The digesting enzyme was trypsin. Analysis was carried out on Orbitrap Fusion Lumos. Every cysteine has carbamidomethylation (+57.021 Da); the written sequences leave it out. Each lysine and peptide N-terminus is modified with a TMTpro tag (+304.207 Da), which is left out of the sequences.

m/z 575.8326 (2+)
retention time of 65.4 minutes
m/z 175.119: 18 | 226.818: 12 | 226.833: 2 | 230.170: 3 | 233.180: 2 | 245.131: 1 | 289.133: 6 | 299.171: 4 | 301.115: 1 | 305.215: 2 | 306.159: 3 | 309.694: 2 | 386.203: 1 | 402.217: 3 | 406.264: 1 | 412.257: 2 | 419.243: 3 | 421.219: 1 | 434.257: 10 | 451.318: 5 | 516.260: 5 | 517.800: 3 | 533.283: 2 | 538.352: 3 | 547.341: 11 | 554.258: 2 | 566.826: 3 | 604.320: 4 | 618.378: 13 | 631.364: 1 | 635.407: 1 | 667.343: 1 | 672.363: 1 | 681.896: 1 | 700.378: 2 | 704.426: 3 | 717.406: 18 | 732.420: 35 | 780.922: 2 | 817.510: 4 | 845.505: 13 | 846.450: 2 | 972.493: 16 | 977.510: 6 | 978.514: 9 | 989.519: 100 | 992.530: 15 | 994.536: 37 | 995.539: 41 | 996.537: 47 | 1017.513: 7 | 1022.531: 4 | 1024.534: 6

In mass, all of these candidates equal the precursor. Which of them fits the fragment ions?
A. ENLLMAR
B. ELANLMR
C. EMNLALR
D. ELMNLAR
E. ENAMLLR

Choose B, ELANLMR.

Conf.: confident
Labelled peaks:
- 175.119: y1
- 289.133: y2-NH3
- 299.171: internal LAN
- 305.215: cleaved tag
- 306.159: y2
- 402.217: y3-NH3
- 406.264: a1
- 412.257: internal LANL
- 419.243: y3
- 434.257: b1
- 516.260: y4-NH3
- 533.283: y4
- 547.341: b2
- 566.826: p-H2O^2
- 604.320: y5
- 618.378: b3
- 700.378: y6-NH3
- 704.426: a4
- 717.406: y6
- 732.420: b4
- 817.510: a5
- 845.505: b5